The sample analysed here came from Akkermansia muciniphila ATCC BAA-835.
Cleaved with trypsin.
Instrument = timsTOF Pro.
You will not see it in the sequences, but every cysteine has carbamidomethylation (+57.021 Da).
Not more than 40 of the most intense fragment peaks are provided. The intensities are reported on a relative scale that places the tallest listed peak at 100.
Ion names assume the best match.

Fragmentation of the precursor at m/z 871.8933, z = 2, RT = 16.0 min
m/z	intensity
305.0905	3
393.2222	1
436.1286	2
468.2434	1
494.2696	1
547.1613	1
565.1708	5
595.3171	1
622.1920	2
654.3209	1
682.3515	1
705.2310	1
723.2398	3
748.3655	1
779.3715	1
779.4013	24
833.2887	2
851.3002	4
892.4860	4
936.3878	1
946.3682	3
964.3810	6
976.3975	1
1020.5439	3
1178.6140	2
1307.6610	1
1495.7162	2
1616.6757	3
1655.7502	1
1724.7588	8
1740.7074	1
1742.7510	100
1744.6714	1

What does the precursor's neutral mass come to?
With 1.00728 as the proton mass, (m/z − 1.00728) × 2 = 1741.772 Da.

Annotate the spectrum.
{"y3": 393.22, "y4": 494.27, "y5": 595.32, "y6": 682.35, "y7": 779.40, "y8": 892.49, "y9": 1020.54, "y11": 1178.61, "y12": 1307.66, "y14": 1495.72, "y14++": 748.37, "y15": 1655.75, "b3": 305.09, "b4": 436.13, "b5": 565.17, "b6": 622.19, "b7": 723.24, "b8": 851.30, "b9": 964.38, "b5-H2O": 547.16, "b7-H2O": 705.23, "b8-H2O": 833.29, "b9-H2O": 946.37, "a9": 936.39}

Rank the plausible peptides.
SCGMEGTQLPSTTAFR (almost certain, 99%)